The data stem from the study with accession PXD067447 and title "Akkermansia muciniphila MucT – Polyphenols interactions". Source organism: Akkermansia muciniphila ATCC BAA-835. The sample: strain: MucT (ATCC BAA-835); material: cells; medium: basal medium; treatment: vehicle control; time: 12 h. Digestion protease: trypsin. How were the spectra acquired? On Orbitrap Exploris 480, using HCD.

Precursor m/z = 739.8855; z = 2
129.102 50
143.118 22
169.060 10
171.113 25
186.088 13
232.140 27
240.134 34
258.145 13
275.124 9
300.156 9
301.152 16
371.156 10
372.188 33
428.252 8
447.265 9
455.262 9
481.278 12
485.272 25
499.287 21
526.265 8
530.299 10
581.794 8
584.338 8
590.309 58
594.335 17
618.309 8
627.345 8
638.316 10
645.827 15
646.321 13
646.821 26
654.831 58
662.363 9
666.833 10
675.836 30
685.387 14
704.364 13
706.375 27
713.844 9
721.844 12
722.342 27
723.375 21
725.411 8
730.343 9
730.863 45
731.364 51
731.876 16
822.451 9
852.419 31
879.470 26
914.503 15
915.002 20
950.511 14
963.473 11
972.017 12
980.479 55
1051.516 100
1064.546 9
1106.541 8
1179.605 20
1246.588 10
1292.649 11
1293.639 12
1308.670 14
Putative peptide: AVEKAQEEFRSGK, 0.99
Chemical formula: C63H103N19O22 | Calculated monoisotopic mass: 1477.7525 Da | Error: +2.7 ppm | Backbone bonds with an ion: 11 of 12 | Taxon: Akkermansia muciniphila | Precursor neutral mass: 1477.756 Da
Peaks accounted for:
129.10  y1-H2O
143.12  a2
171.11  b2
240.13  int(EK-H2O)
258.15  int(EK)
300.16  b3
428.25  b4
447.27  y4
481.28  b5-H2O
499.29  b5
526.27  y9++
581.79  y10-NH3++
590.31  y10++
594.34  y5
627.35  b6
638.32  b11++
645.83  y11-H2O++
646.32  y11-NH3++
654.83  y11++
666.83  b12++
704.36  y12++
723.38  y6
731.36  prec-NH3++
852.42  y7
980.48  y8
1051.52  y9
1179.61  y10